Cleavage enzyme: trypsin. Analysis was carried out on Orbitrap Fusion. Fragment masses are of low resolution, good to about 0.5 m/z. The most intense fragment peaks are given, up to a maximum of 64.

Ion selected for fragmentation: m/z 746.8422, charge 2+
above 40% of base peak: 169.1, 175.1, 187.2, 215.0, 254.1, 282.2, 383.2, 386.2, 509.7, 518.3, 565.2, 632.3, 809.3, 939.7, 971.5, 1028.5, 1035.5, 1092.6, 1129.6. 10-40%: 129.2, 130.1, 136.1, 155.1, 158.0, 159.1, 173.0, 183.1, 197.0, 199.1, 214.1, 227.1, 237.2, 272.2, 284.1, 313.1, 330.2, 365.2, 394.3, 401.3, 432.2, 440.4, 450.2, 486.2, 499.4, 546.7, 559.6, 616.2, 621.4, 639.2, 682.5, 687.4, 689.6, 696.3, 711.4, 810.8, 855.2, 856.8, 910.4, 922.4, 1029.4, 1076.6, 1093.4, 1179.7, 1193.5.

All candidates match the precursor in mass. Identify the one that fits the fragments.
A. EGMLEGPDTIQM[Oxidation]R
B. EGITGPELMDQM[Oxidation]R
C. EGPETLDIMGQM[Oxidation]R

B

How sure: almost certain, 99%
Interpreted peaks: [(175.1, "y1"), (450.2, "y3"), (565.2, "y4"), (696.3, "y5"), (809.3, "y6"), (1035.5, "y8"), (518.3, "y8++"), (1092.6, "y9"), (546.7, "y9++"), (1193.5, "y10"), (682.5, "y12++"), (187.2, "b2"), (401.3, "b4"), (158.0, "y1-NH3"), (432.2, "y3-H2O"), (169.1, "b2-H2O"), (282.2, "b3-H2O"), (383.2, "b4-H2O"), (910.4, "b9-H2O"), (159.1, "a2"), (272.2, "a3")]